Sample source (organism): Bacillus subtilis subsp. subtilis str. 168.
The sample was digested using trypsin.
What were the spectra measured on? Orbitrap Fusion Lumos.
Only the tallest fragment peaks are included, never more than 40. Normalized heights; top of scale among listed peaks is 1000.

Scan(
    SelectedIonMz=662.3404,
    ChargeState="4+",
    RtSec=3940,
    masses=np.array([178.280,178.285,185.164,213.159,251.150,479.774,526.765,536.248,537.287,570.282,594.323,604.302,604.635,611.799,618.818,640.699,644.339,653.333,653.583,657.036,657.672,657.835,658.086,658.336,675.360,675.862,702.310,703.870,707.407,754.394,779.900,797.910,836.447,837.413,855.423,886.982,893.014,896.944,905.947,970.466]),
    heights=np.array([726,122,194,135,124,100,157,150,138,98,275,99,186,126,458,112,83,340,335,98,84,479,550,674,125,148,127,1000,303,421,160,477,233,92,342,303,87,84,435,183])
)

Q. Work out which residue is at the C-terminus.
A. R (arginine).

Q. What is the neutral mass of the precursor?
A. 2645.332 Da, from (m/z − 1.00728) × 4.

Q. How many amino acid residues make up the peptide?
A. Peptide length = 23 residues.

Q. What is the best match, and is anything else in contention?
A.
  IHTELIETDSTGLYDALREQVSR	0.99

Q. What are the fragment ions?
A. y(8)++ 479.774, y(9)++ 537.287, y(10)++ 618.818, y(11)++ 675.360, y(12)++ 703.870, y(13)++ 754.394, y(14)++ 797.910, y(15)++ 855.423, y(16)++ 905.947, y(16)+++ 604.302, y(17)++ 970.466, b(2) 251.150, b(5) 594.323, b(6) 707.407, b(7) 836.447, b(9)++ 526.765, b(10)++ 570.282, y(16)-H2O++ 896.944, b(11)-H2O++ 611.799, p-H2O++++ 657.835, p-NH3++++ 658.086, y(16)+++ 13C 604.635, p-NH3++++ 13C 658.336, y(11)++ 13C 675.862

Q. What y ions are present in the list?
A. y8, y9, y10, y11, y12, y13, y14, y15, y16 and y17.

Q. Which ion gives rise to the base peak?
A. Peak m/z 703.870 -> y(12)++: the last 12 residues (GLYDALREQVSR), charge 2+.

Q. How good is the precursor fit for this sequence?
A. The calculated m/z equals 662.3397; accordingly, the error equals +1.1 ppm.

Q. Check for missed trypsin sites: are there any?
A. 1 missed, following R18.